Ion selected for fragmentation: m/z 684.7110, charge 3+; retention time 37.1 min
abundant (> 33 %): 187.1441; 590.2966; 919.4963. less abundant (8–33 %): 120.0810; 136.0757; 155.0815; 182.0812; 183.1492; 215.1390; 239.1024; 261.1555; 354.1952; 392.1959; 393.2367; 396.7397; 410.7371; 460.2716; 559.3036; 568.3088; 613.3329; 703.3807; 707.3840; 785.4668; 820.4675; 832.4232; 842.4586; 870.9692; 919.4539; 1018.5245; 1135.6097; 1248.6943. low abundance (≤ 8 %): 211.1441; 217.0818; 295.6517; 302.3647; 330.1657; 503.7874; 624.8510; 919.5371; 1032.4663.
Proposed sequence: TLPGIDRPAIVSELPTMGGK
Match confidence: 0.99
Other possibilities: -
Elemental formula: C90H154N24O28S; Error: +1.3 ppm; Matched intensity: 64%; Protein match: Phosphate acyltransferase (plsX, Q5ZVP8); Order taken from the database: T1-L2, I5-I10, P15-T16, G18-K20
Fragment annotation: int PG = 155.08, int LP-CO = 183.15, a2 = 187.14, int LP = 211.14, b2 = 215.14, int SE = 217.08, y3 = 261.16, y6^2 = 295.65, int SEL = 330.17, y4 = 392.20, y6 = 590.30, y18^3 = 613.33, y7 = 703.38, y8 = 832.42, y16^2 = 842.46, y17^2 = 870.97, y9 = 919.45, y18^2 = 919.50, y10 = 1018.52

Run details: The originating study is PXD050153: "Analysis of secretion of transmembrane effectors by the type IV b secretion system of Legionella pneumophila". The sample comes from Legionella pneumophila. The peptides come from proteins digested with trypsin. The fragmentation method was HCD, and the measurements were made on Q Exactive.